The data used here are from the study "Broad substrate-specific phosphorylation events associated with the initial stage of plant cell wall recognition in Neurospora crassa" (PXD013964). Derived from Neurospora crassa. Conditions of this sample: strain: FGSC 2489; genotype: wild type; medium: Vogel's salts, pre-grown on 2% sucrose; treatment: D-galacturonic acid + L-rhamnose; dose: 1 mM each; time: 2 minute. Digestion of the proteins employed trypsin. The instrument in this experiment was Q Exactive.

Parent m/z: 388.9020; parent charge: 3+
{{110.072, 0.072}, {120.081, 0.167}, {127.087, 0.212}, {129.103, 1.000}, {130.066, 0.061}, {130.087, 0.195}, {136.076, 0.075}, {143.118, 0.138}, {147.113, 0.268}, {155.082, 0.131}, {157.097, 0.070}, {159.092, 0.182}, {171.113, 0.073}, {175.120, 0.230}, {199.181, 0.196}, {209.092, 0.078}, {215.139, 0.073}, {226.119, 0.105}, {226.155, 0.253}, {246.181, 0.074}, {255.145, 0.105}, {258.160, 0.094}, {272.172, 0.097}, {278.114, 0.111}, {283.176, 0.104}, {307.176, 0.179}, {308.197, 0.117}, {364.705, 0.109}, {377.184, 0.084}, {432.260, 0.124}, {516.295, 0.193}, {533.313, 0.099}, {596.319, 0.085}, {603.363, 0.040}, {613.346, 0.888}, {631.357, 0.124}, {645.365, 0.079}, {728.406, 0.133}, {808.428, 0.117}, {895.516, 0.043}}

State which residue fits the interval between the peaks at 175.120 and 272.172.
The separation is 97.052, consistent with proline (P) at residue mass 97.053.

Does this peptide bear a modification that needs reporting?
Modifications to report: none.

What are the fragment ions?
120.081 [F immonium], 127.087 [int GP-CO], 129.103 [a2], 143.118 [int GL-CO], 155.082 [int GP], 157.097 [b2], 171.113 [int GL], 175.120 [y1], 226.155 [int PK], 255.145 [y2-NH3], 272.172 [y2], 283.176 [int GPK], 307.176 [y5 2+], 516.295 [y4], 533.313 [y10 2+], 596.319 [y5-NH3], 613.346 [y5], 895.516 [y8]

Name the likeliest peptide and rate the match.
VGLGPKPPFPR
Estimated confidence: 0.99